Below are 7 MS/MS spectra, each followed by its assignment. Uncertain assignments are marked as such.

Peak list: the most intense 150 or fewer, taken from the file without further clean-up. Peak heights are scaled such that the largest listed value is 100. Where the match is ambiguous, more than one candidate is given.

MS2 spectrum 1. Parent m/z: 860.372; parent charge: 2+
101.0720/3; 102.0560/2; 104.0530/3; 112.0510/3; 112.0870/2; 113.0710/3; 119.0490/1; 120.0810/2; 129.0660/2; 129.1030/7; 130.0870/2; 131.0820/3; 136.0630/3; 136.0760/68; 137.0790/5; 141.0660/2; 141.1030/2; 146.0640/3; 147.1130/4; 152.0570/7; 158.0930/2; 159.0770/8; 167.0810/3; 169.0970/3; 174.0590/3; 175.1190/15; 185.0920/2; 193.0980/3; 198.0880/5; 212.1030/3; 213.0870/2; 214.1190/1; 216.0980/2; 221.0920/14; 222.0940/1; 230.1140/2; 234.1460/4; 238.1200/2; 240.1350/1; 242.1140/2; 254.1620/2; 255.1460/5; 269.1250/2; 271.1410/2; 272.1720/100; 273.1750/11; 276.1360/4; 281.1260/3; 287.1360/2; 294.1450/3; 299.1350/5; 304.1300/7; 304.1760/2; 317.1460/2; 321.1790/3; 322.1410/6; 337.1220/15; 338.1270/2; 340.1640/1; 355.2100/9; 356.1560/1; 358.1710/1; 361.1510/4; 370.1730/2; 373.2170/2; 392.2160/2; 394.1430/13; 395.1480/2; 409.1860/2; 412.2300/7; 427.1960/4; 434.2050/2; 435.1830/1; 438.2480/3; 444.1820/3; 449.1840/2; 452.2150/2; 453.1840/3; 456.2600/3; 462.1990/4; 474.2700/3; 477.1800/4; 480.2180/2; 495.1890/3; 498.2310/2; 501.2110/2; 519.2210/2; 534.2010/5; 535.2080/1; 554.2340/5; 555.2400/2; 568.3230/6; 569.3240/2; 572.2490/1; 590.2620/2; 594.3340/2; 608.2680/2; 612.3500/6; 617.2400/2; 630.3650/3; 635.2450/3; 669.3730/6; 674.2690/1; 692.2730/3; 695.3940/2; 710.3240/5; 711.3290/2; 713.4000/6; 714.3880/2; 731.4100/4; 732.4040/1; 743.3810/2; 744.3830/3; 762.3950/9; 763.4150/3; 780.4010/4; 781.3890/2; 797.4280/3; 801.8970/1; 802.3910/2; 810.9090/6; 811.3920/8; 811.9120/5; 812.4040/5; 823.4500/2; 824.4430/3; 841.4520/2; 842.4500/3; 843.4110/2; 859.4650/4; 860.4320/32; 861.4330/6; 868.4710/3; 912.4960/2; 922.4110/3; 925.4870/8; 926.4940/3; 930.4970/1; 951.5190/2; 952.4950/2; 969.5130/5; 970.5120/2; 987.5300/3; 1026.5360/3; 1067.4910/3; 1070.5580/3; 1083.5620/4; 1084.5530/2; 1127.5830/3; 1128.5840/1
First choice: [Acetyl]-MYGTGTGAQTGVTT[Phospho]PR (0.99)
Annotated peaks: 272.1720 y2, 136.0760 immonium Y, 337.1220 b2, 175.1190 y1, 221.0920 int(YG), 394.1430 b3, 273.1750 y2 iso1, 355.2100 y3-H3PO4, 159.0770 int(GT), 811.3920 prec-H3PO4++, 304.1300 int(YGT-H2O), 322.1410 int(YGT), 713.4000 y7-H3PO4, 612.3500 y6-H3PO4, 710.3240 y6, 137.0790 immonium Y iso1, 534.2010 b5-H2O, 554.2340 y4, 198.0880 int(GTG-H2O), 969.5130 y10-H3PO4, 255.1460 y2-NH3, 477.1800 b4-H2O, 495.1890 b4, 456.2600 y4-H3PO4, 146.0640 a1, 922.4110 y8-NH3, 104.0530 immonium M, 131.0820 int(GT-CO), 635.2450 b6-H2O, 174.0590 b1, 692.2730 b7-H2O, 1127.5830 y12-H3PO4, 1067.4910 y10, 193.0980 int(YG-CO), 101.0720 immonium Q, 1070.5580 y11-H3PO4, 212.1030 int(QT-H2O), 453.1840 y3, 112.0870 immonium R-NH3, 254.1620 y2-H2O, 912.4960 y9-H3PO4, 841.4520 y8-H3PO4, 555.2400 y4 iso1, 230.1140 int(QT), 970.5120 y10-H3PO4 iso1, 269.1250 int(QTG-H2O), 395.1480 b3 iso1, 338.1270 b2 iso1, 287.1360 int(QTG), 158.0930 y1-NH3, 141.0660 int(GT-H2O), 129.0660 int(GA), 216.0980 int(GTG), 711.3290 y6 iso1, 317.1460 int(GTGT), 535.2080 b5-H2O iso1, 222.0940 int(YG) iso1, 1128.5840 y12-H3PO4 iso1, 358.1710 int(TGAQ)

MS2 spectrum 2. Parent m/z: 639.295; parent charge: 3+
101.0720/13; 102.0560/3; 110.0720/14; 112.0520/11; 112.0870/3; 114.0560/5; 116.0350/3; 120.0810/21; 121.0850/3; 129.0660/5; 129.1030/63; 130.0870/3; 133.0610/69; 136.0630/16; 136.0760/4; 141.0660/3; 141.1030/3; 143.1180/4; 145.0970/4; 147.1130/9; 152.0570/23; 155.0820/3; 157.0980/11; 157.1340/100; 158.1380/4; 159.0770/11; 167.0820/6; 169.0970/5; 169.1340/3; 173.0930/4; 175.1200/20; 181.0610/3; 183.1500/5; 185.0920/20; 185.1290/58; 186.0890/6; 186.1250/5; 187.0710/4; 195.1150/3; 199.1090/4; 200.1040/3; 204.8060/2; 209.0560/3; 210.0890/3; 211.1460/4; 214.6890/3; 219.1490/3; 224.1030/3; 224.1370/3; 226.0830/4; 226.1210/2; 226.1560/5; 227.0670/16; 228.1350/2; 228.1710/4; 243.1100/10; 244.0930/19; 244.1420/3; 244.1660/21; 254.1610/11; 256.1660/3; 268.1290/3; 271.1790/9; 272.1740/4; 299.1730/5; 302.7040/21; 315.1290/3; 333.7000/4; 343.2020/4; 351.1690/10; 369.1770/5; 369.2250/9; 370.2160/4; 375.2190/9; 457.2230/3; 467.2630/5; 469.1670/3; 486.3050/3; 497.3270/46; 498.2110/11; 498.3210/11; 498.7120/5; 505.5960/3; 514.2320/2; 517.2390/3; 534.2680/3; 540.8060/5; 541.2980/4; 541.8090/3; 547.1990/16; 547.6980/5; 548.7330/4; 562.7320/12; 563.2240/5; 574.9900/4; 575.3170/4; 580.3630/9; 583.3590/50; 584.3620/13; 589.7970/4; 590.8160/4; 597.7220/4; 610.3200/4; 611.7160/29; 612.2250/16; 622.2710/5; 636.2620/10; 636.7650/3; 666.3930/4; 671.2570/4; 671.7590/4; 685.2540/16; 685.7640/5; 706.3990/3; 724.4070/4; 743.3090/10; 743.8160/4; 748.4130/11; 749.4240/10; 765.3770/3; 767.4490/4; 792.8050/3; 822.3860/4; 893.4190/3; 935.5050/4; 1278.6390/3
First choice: ALAGGLGSGTAS[Phospho]AGST[Phospho]PRPK (0.75); alternatively ALAGGLGSGT[Phospho]ASAGST[Phospho]PRPK (0.15); alternatively ALAGGLGS[Phospho]GTASAGST[Phospho]PRPK (0.05)
Localization is not certain.
Annotated peaks (top candidate): 157.1340 a2, 129.1030 y1-H2O, 185.1290 b2, 497.3270 y4, 244.1660 y2, 636.2620 y12-H2O++, 147.1130 y1, 580.3630 y5-H3PO4, 186.0890 int(AGG), 226.1560 y2-H2O, 299.1730 int(LAGG), 724.4070 y7-H3PO4, 158.1380 a2 iso1, 822.3860 y7, 228.1710 a3, 893.4190 y8, 636.7650 y12-H2O++ iso1, 765.3770 y6, 256.1660 b3, 517.2390 y10-H3PO4++, 112.0870 immonium R-NH3, 130.0870 y1-NH3, 228.1350 int(GGL)

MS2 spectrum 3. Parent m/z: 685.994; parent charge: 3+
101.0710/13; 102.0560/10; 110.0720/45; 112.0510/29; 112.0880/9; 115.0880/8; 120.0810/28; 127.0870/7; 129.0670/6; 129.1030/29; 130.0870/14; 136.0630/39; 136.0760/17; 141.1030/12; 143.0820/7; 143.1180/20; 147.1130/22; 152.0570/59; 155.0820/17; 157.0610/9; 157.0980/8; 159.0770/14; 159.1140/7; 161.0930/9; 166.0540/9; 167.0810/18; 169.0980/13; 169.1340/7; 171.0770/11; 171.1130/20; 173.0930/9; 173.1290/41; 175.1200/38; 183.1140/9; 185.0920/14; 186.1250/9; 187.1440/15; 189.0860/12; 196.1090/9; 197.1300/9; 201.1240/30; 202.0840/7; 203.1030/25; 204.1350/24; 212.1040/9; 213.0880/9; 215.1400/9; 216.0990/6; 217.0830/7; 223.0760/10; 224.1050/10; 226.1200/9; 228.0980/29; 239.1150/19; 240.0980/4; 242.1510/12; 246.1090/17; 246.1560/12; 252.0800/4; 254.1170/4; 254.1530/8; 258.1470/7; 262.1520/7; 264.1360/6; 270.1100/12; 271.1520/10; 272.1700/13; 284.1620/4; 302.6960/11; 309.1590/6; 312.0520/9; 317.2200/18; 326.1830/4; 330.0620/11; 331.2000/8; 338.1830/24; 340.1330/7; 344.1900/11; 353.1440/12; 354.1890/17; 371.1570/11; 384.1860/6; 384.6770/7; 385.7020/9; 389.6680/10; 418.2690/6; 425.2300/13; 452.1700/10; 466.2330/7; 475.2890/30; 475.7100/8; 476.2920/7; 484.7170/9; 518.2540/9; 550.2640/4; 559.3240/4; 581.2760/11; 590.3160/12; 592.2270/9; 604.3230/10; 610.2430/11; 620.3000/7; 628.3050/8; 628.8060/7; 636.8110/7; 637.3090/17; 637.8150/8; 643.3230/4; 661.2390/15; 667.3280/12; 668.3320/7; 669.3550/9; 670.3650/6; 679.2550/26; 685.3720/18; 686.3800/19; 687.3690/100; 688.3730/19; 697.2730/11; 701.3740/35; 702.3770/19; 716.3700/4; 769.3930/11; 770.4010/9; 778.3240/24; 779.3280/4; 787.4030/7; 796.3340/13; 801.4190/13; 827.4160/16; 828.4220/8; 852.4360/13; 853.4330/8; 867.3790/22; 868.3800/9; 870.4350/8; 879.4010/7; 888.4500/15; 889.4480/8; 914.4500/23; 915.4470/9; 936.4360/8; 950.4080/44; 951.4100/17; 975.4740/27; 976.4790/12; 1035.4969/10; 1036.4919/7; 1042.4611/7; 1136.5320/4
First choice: RNT[Phospho]ASSVATLSSNPDGTLGK (0.98)
Annotated peaks: 950.4080 b9-H2O, 201.1240 y4-NH3++, 475.2890 y5, 228.0980 int(ASS-H2O), 129.1030 y1-H2O, 975.4740 y10, 679.2550 b6-H2O, 778.3240 b7-H2O, 204.1350 y2, 147.1130 y1, 867.3790 b8, 317.2200 y3, 354.1890 b3-H3PO4, 951.4100 b9-H2O iso1, 246.1090 int(ASS), 888.4500 y9, 130.0870 y1-NH3, 801.4190 y8, 425.2300 b4-H3PO4, 796.3340 b7, 590.3160 y6, 270.1100 int(PDG), 976.4790 y10 iso1, 344.1900 y7++, 769.3930 b8-H3PO4, 371.1570 int(PDGT), 610.2430 b5, 697.2730 b6, 271.1520 b2, 389.6680 b7-H2O++, 452.1700 b3, 186.1250 y2-H2O, 592.2270 b5-H2O, 868.3800 b8 iso1, 112.0880 immonium R-NH3, 770.4010 b8-H3PO4 iso1, 669.3550 y7-H2O, 484.7170 b9++, 475.7100 b9-H2O++, 870.4350 b9-H3PO4, 889.4480 y9 iso1, 476.2920 y5 iso1, 159.1140 y3++, 340.1330 b6-H2O++, 258.1470 int(SVA), 418.2690 y4, 779.3280 b7-H2O iso1

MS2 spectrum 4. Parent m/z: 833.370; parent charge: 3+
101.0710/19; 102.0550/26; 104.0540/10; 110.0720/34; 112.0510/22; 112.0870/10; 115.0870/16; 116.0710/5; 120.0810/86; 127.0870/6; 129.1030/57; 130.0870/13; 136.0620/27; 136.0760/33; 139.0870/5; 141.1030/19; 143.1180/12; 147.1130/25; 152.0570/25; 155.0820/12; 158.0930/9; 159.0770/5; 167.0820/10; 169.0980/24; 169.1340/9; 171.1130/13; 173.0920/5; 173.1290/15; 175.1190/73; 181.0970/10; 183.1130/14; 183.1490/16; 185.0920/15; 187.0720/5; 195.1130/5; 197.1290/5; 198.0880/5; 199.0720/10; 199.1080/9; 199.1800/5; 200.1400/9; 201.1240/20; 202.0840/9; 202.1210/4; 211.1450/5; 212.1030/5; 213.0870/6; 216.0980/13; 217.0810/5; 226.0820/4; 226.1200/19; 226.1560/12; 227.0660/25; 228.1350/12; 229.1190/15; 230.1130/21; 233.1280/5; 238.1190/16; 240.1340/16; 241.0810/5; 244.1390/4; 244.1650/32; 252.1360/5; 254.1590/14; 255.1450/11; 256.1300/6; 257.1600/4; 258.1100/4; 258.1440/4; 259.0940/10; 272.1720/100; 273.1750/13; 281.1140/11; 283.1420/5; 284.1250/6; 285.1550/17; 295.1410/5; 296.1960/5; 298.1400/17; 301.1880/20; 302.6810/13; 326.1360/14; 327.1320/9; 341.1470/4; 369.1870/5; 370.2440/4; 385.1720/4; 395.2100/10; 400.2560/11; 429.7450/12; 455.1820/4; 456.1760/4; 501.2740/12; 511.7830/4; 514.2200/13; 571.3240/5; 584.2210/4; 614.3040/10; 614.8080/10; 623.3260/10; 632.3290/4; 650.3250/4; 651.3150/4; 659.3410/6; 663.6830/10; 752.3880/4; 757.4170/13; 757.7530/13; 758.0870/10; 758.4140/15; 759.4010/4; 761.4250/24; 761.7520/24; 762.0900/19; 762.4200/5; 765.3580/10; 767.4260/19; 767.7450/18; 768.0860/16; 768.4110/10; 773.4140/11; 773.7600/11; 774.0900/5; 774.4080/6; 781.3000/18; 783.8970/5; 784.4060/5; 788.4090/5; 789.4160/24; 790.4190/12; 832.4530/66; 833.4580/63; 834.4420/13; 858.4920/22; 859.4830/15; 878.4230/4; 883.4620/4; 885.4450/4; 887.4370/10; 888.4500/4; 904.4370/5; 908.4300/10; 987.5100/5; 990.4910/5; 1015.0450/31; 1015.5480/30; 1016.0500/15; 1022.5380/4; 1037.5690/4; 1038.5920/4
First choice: GGIGIGILNDTGS[Phospho]DDEDPYEVGPK (0.55); alternatively GGIGIGILNDT[Phospho]GSDDEDPYEVGPK (0.35)
Localization is not certain.
Annotated peaks (top candidate): 129.1030 y1-H2O, 136.0760 immonium Y, 244.1650 y2, 102.0550 immonium E, 147.1130 y1, 789.4160 y7, 301.1880 y3, 285.1550 b4, 130.0870 y1-NH3, 228.1350 b3, 226.1560 y2-H2O, 790.4190 y7 iso1, 400.2560 y4, 395.2100 y7++, 200.1400 a3, 904.4370 y8, 257.1600 a4

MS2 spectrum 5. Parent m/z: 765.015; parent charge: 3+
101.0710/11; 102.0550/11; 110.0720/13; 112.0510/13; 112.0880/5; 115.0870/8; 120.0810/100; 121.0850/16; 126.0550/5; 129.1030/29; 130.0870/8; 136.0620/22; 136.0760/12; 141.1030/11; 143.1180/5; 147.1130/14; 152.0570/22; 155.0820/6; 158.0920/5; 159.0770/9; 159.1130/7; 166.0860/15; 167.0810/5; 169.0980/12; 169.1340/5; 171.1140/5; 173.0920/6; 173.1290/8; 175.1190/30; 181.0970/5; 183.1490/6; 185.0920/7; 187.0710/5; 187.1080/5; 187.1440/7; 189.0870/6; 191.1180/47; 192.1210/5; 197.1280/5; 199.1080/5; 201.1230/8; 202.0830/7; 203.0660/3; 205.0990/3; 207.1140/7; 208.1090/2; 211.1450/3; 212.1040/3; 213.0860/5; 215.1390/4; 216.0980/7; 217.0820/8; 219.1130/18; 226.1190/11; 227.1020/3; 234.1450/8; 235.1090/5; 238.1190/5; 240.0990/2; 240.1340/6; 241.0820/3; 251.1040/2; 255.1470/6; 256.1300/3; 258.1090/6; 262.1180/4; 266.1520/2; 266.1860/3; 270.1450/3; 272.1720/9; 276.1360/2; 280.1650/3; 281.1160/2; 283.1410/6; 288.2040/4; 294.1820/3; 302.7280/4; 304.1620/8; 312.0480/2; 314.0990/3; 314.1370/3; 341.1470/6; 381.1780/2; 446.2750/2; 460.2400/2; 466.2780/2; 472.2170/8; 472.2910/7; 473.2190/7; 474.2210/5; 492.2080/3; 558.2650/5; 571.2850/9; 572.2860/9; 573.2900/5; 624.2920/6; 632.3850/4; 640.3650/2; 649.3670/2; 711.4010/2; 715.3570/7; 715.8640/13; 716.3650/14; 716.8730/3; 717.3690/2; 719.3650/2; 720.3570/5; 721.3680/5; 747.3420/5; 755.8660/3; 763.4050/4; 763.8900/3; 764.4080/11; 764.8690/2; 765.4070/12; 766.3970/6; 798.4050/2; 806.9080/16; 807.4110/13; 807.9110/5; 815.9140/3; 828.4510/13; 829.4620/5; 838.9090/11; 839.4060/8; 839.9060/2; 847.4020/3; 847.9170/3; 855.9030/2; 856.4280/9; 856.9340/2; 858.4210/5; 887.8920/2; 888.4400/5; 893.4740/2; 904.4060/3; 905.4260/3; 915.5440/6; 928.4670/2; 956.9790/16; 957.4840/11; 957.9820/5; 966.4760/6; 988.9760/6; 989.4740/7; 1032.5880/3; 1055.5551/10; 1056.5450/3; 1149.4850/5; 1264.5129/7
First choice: AFGGSVSSGSRT[Phospho]PENM[Oxidation]SVASLR (0.30); alternatively AFGGSVSSGSRTPENM[Oxidation]S[Phospho]VASLR (0.20); alternatively AFGGSVS[Phospho]SGSRTPENM[Oxidation]SVASLR (0.10); alternatively AFGGSVSS[Phospho]GSRTPENM[Oxidation]SVASLR (0.10)
Localization is not certain.
Annotated peaks (top candidate): 120.0810 immonium F, 191.1180 a2, 175.1190 y1, 219.1130 b2, 121.0850 immonium F iso1, 102.0550 immonium E, 838.9090 y16-H3PO4++, 1055.5551 y10-CH4SO, 839.4060 y16-H3PO4++ iso1, 989.4740 y20-H3PO4++ iso1, 202.0830 int(GGS), 341.1470 int(PEN), 988.9760 y20-H3PO4++, 158.0920 y1-NH3, 192.1210 a2 iso1, 112.0880 immonium R-NH3, 888.4400 y17-H3PO4++, 288.2040 y2, 262.1180 int(FGG), 632.3850 y6, 276.1360 b3, 839.9060 y16-H3PO4++ iso2, 887.8920 y16++, 446.2750 y4

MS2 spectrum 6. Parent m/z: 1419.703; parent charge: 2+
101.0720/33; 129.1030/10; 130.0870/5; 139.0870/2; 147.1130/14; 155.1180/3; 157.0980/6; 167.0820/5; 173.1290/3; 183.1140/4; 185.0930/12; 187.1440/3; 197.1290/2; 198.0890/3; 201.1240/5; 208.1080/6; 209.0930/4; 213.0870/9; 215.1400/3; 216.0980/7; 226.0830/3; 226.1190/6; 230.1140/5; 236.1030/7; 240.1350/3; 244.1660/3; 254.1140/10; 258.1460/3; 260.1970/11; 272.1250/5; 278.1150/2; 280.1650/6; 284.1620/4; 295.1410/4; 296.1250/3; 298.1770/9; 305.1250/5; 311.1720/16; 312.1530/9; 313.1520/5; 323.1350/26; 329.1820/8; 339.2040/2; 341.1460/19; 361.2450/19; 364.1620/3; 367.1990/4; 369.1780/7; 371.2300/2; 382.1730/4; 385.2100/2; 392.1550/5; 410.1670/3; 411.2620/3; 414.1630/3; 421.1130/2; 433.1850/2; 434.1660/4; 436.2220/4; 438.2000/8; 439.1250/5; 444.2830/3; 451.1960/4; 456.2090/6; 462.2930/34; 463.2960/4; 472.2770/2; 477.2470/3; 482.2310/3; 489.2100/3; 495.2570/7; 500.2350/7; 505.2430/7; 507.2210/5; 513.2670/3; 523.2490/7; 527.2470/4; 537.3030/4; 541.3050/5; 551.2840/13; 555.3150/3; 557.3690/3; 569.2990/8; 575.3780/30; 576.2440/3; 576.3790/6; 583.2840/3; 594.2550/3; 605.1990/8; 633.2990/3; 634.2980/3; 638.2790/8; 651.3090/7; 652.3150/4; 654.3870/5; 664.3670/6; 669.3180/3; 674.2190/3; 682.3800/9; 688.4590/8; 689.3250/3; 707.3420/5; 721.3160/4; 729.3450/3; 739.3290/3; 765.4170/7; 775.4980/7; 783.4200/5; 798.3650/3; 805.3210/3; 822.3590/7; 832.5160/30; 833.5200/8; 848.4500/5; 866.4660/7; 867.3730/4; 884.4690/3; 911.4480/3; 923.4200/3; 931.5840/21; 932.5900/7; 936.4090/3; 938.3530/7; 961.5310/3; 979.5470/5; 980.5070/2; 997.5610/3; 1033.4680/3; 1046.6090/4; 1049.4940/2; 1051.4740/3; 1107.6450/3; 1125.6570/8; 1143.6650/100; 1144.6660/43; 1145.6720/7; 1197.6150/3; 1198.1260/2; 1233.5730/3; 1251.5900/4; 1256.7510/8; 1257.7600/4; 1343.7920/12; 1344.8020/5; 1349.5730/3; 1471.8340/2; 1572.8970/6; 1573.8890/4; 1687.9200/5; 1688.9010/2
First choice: LSQPSSS[Phospho]PSSLDTQSIPDVGSILTTLK (0.55); alternatively LSQPSSSPSS[Phospho]LDTQSIPDVGSILTTLK (0.15); alternatively LSQPSSSPS[Phospho]SLDTQSIPDVGSILTTLK (0.15); alternatively LSQPSS[Phospho]SPSSLDTQSIPDVGSILTTLK (0.10)
Localization is not certain.
Annotated peaks (top candidate): 1143.6650 y11, 1144.6660 y11 iso1, 462.2930 y4, 101.0720 immonium Q, 575.3780 y5, 832.5160 y8, 931.5840 y9, 361.2450 y3, 311.1720 b3-H2O, 147.1130 y1, 185.0930 int(PS), 1343.7920 y13, 260.1970 y2, 254.1140 int(PSS-H2O), 129.1030 y1-H2O, 312.1530 b3-NH3, 213.0870 int(PD), 298.1770 int(SIP), 833.5200 y8 iso1, 688.4590 y6, 1256.7510 y12, 1125.6570 y11-H2O, 329.1820 b3, 775.4980 y7, 369.1780 int(PDVG), 500.2350 int(PSSLD), 216.0980 int(SQ), 932.5900 y9 iso1, 495.2570 b5-H2O, 1145.6720 y11 iso2, 456.2090 int(PDVGS), 576.3790 y5 iso1, 157.0980 int(VG), 1572.8970 y15, 226.1190 int(QP), 280.1650 int(SIP-H2O), 1687.9200 y16, 167.0820 int(PS-H2O), 130.0870 y1-NH3, 272.1250 int(PSS), 313.1520 int(SQP), 439.1250 int(PSSS[Phospho]), 201.1240 b2, 1344.8020 y13 iso1, 230.1140 int(TQ), 183.1140 b2-H2O, 295.1410 int(SQP-H2O), 463.2960 y4 iso1, 1257.7600 y12 iso1, 1046.6090 y10, 1573.8890 y15 iso1, 240.1350 int(GSI-H2O), 513.2670 b5, 187.1440 int(LT-CO), 215.1400 int(LT), 173.1290 a2, 557.3690 y5-H2O, 1349.5730 b13-H2O, 258.1460 int(GSI), 198.0890 int(SQ-H2O), 444.2830 y4-H2O, 669.3180 b7-H3PO4, 385.2100 int(PSSL), 371.2300 int(GSIL), 197.1290 int(LT-H2O), 1471.8340 y14

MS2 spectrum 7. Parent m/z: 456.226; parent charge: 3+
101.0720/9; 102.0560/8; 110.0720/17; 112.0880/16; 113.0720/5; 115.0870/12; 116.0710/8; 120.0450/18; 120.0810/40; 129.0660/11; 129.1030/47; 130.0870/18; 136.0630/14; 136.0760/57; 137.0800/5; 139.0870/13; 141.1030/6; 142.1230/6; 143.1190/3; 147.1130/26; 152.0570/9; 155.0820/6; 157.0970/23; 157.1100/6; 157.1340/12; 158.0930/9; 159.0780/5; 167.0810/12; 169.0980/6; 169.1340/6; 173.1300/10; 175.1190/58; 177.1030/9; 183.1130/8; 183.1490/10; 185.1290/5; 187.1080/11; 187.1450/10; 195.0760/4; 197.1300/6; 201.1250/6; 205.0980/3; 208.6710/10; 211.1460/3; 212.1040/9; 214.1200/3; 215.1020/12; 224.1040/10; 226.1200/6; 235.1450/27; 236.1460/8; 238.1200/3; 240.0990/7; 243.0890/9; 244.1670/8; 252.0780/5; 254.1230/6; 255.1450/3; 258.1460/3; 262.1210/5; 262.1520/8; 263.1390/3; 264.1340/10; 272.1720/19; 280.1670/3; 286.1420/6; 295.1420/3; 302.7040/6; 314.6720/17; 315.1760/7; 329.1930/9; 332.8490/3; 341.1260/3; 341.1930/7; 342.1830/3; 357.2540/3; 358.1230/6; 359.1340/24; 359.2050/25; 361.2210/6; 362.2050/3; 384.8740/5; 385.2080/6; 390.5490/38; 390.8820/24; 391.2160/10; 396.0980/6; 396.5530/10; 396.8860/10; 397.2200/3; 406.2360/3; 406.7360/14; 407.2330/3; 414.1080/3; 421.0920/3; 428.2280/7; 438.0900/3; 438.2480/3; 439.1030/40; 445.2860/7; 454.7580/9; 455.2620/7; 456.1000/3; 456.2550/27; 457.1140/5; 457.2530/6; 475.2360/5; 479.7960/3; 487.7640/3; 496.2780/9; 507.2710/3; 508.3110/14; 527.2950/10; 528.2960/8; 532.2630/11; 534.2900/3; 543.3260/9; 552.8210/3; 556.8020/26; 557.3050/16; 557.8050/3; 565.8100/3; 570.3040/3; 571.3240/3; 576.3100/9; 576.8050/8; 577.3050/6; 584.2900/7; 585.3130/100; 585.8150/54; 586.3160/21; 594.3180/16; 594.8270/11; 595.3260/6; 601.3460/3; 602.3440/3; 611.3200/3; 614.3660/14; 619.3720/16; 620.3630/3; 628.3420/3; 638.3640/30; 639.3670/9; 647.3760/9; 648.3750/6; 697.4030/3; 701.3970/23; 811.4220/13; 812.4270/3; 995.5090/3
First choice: VGGFNRPLS[Phospho]PSR (0.99)
Annotated peaks: 585.3130 y11-H3PO4++, 175.1190 y1, 585.8150 y11-H3PO4++ iso1, 129.1030 a2, 120.0810 immonium F, 638.3640 y6-H3PO4, 556.8020 y10-H3PO4++, 359.2050 y3, 157.0970 b2, 586.3160 y11-H3PO4++ iso2, 112.0880 immonium R-NH3, 557.3050 y10-H3PO4++ iso1, 139.0870 b2-H2O, 639.3670 y6-H3PO4 iso1, 158.0930 y1-NH3, 262.1520 y2, 428.2280 y4-H3PO4, 341.1930 y3-H2O, 157.1100 y1-H2O, 475.2360 b5, 262.1210 int(GGF), 557.8050 y10-H3PO4++ iso2, 214.1200 b3, 342.1830 y3-NH3

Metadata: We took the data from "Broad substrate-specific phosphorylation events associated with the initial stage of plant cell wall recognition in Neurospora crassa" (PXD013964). The specimen is from Neurospora crassa. Peptides were generated by digestion with trypsin. The mass spectrometer was Q Exactive.